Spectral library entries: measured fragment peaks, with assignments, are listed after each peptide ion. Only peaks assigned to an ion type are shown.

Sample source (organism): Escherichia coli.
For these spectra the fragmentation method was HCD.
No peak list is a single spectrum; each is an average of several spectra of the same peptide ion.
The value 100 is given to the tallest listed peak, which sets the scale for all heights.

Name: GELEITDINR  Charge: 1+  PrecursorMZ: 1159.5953
86.10 25 L/I immonium
112.09 11 R-NH3 immonium
129.11 3 R immonium
175.12 57 y1
187.07 5 b2
228.14 3 internal-IN
289.16 11 y2
300.16 12 b3
402.25 100 y3
429.19 21 b4
517.27 10 y4
542.28 5 b5
601.29 5 y5-NH3
731.40 31 y6
740.34 3 b7-H2O
758.36 11 b7
871.46 4 b8
973.53 33 y8
1141.58 12 p-H2O
1142.56 22 p-NH3
How sure: 0.99